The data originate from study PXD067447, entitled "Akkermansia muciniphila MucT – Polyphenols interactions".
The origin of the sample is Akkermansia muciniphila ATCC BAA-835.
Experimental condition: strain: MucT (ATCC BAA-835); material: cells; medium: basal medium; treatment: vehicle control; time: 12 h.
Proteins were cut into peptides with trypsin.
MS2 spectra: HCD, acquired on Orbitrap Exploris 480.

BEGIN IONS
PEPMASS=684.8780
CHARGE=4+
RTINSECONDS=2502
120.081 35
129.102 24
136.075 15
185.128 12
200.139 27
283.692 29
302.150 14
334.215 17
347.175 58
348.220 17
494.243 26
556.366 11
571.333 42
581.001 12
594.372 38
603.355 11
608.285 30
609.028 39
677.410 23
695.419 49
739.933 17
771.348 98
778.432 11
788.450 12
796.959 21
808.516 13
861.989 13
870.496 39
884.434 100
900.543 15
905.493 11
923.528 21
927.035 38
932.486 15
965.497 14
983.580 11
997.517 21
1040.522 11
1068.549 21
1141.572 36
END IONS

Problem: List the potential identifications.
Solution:
  GIRGPITLDGKKLENFLIYNFPCK (99%)

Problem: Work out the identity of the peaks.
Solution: [(884.434, "y7"), (771.348, "y6"), (347.175, "y3"), (695.419, "b7"), (870.496, "b16++"), (594.372, "b6"), (927.035, "b17++"), (120.081, "imm(F)"), (608.285, "y5"), (494.243, "y4"), (129.102, "y1-H2O"), (677.410, "b7-H2O"), (923.528, "b9"), (796.959, "b15++"), (997.517, "y8"), (739.933, "b14++"), (136.075, "imm(Y)"), (788.450, "b15-NH3++"), (983.580, "b18++")]